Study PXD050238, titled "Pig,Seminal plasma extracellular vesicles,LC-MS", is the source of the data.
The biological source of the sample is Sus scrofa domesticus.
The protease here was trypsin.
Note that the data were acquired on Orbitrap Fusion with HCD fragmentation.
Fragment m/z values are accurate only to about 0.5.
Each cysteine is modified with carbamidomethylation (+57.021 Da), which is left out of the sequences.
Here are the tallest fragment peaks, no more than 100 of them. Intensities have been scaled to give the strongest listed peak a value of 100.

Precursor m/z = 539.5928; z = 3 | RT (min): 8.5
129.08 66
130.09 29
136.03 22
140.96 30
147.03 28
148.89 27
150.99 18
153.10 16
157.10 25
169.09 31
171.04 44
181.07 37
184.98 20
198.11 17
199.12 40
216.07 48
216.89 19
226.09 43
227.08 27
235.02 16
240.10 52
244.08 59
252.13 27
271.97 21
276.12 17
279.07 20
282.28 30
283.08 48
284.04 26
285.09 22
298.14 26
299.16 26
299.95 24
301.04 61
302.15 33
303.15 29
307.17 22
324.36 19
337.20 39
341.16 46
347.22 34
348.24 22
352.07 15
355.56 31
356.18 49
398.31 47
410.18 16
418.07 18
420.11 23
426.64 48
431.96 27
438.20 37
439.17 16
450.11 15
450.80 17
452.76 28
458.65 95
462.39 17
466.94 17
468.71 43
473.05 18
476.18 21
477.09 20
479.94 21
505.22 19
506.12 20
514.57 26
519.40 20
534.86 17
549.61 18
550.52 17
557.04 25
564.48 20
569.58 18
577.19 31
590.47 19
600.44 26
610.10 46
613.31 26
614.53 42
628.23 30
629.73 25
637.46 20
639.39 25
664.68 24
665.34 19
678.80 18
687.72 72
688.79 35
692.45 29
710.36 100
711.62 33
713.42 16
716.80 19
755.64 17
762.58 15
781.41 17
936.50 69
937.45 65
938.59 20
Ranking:
1. NEPPAATPEPHEAEK, confident
PTMs: none | Elemental formula: C69H105N19O26 | Mass error: +5.4 ppm | Bond coverage: 10 of 14 | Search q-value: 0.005 | Neutral mass: 1615.757 Da | Cleavage: one end was not made by the enzyme
Assignments:
147.03 y_1+
276.12 y_2+
347.22 y_3+
476.18 y_4+
613.31 y_5+
710.36 y_6+
936.50 y_8+
468.71 y_8++
519.40 y_9++
590.47 y_11++
687.72 y_13++
458.65 y_13+++
244.08 b_2+
438.20 b_4+
129.08 y_1-H2O+
226.09 b_2-H2O+
216.07 a_2+
341.16 b_3+ or b_7++
420.11 y_7++ or b_4-H2O+